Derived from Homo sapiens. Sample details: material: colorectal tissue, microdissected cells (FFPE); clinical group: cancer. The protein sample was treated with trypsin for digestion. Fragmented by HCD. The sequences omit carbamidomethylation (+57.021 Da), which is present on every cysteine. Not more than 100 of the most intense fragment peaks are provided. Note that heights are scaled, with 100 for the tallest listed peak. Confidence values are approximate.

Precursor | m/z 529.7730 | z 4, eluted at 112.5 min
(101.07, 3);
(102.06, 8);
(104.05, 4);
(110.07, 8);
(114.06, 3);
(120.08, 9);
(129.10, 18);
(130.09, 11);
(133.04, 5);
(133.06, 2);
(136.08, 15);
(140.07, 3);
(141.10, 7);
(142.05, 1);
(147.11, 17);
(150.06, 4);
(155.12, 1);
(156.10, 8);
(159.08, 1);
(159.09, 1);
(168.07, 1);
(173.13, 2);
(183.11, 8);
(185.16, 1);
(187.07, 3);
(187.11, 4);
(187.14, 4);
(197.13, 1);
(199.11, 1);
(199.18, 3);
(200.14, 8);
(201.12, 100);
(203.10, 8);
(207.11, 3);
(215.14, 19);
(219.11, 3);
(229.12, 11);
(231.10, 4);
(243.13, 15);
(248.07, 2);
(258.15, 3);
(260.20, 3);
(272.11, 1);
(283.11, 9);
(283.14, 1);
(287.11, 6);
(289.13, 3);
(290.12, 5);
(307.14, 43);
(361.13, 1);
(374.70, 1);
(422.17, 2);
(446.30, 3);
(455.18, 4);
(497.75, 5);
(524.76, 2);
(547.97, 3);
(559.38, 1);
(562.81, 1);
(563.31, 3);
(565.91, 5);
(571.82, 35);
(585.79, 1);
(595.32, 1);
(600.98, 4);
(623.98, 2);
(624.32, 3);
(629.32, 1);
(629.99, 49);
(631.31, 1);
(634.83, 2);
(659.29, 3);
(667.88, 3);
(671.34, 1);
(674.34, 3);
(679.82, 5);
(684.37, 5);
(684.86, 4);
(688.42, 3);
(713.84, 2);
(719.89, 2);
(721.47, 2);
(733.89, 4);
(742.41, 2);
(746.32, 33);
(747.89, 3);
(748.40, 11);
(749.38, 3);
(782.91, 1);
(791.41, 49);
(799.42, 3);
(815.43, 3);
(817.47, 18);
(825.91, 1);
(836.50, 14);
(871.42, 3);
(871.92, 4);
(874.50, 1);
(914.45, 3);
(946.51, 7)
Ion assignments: a2 201.12 | y16+++ 629.99 | y2 307.14 | y10++ 571.82 | y1-H2O 129.10 | y1 147.11 | y1-NH3 130.09 | b2 229.12 | Imm-C(cam) 133.04 | y2-NH3 290.12 | y15+++ 600.98 | y2-H2O 289.13 | y10-NH3++ 563.31 | y3 422.17 | y10-H2O++ 562.81
Suggested sequence: DISCLNRDPARVVVVDCK
P(correct): 0.90
Alternative assignments: none
Modified residues: only the fixed ones
Calculated monoisotopic mass: 2115.0565 Da
Error: +3.0 ppm
Taxon: Homo sapiens
Observed mass: 2115.063 Da
Stretches of unproven order: D1-I2, C4-D8, P9-V15